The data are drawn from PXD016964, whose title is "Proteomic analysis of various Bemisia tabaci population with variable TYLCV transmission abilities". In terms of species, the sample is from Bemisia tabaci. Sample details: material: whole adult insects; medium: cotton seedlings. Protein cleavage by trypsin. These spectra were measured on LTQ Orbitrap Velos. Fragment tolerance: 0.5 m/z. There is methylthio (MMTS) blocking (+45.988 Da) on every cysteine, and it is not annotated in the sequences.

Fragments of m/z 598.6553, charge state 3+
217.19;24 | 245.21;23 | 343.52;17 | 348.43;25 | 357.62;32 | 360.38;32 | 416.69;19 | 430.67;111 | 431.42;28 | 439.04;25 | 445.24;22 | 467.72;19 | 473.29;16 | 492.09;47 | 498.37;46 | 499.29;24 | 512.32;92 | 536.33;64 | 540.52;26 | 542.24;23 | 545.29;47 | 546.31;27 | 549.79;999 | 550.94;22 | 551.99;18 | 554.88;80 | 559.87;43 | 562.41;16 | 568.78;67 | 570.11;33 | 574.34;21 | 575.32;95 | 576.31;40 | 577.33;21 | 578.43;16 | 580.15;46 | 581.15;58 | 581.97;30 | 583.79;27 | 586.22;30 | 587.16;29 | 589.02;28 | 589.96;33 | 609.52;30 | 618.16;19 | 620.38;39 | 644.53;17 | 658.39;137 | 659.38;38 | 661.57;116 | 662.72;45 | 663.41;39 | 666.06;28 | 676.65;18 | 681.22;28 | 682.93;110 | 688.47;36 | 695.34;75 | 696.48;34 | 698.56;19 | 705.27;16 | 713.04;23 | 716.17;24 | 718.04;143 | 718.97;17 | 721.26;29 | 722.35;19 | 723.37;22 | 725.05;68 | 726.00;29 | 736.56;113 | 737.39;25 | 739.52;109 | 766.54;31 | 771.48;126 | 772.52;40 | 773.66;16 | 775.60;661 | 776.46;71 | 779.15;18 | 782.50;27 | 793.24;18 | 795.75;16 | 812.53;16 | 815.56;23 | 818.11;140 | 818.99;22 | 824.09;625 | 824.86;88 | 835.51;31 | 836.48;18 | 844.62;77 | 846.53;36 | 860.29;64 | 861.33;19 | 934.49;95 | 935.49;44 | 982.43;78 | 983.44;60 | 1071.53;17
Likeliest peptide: FPDLSYHYLLDLLGK - confident, 99%
Elemental formula: C87H128N18O23 | Calculated mass: 1792.9400 Da | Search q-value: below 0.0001 | Source protein: Hypoxia up-regulated protein 1 (BEMITA_LOCUS5271, A0A9P0A9G0) | Position in protein: 83-97 | Organism: Bemisia tabaci | Neutral mass: 1792.944 Da
Annotation:
549.79  y14 3+
775.60  y13 2+
824.09  y14 2+
718.04  y12 2+
658.39  y6
771.48  y7
661.57  y11 2+
430.67  b7 2+
682.93  b11 2+
739.52  b12 2+
934.49  y8
512.32  b8 2+
860.29  b7
536.33  y9 2+
545.29  y5
935.49  y8 isotope
772.52  y7 isotope
659.38  y6 isotope
217.19  a2
245.21  b2
723.37  b6
861.33  b7 isotope